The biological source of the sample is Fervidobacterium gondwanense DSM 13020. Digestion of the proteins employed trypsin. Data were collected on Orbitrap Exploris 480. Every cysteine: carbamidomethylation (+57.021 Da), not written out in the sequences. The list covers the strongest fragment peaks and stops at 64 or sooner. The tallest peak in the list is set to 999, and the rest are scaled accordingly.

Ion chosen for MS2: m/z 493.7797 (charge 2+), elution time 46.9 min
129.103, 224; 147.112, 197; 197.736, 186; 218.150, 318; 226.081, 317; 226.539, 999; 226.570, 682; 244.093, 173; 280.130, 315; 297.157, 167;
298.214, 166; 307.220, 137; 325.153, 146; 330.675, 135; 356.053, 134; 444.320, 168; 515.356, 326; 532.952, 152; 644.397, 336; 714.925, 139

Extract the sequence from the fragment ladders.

Since the precursor at m/z 493.7797 has charge 2+, its neutral mass is 985.545 Da.

y ladder, starting at 19.018 for water plus a proton, read from the C-terminus:
y1 147.112: +128.094 = K
y2 218.150: +71.038 = A
y4 444.320: +226.170 = perhaps L/I + L/I
y5 515.356: +71.036 = A
y6 644.397: +129.041 = E
Gap from the last y ion to MH+: 342.16 = a gap, not read here

Together the steps give [342.16 Da]EA[226.170 Da]AK, with each open stretch written as its mass.

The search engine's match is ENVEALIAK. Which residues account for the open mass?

ENV accounts for the 342.16 gap (calc. 342.154).
LI accounts for the 226.170 gap (calc. 226.168).
Peptide mass: 985.544 Da (calculated).

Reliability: 0.99
Assigned peaks: [(129.103, "y1-H2O"), (147.112, "y1"), (218.150, "y2"), (226.081, "b2-H2O"), (244.093, "b2"), (298.214, "internal-ALI"), (325.153, "b3-H2O"), (444.320, "y4"), (515.356, "y5"), (644.397, "y6")]